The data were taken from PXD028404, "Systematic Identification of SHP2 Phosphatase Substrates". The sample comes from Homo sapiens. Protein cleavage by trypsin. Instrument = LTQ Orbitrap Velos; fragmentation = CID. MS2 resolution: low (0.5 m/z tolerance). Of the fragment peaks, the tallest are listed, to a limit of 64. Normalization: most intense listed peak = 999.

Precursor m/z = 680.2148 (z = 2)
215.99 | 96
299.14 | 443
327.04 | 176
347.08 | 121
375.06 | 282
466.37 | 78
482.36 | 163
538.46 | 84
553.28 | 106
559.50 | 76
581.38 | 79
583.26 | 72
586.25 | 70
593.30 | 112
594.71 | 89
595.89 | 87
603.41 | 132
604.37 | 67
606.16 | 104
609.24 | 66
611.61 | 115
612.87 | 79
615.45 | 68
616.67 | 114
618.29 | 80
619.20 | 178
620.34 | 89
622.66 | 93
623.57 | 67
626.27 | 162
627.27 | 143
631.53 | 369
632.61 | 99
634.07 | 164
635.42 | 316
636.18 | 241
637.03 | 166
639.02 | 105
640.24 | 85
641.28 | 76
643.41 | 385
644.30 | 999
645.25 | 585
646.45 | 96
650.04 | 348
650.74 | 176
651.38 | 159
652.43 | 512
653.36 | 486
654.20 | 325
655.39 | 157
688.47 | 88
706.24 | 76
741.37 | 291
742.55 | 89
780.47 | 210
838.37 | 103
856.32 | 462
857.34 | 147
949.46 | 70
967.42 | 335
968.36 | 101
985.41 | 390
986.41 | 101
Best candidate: Y(ph)MEDSTY(ph)YK
Match probability: 70%
Alternative assignments: Y(ph)MEDSTYY(ph)K (prob. 15%); Y(ph)MEDST(ph)YYK (prob. 10%)
From protein: Focal adhesion kinase 1 (PTK2, Q05397); Species: Homo sapiens
Peaks accounted for for the leading candidate: y3 (553.28); y5 (741.37); y6 (856.32); y7 (985.41); b2 (375.06); b4 (619.20); b5 (706.24); y6-H2O (838.37); a1 (215.99); a2 (347.08); b4 isotope (620.34); y5 isotope (742.55); y6 isotope (857.34); y7 isotope (986.41)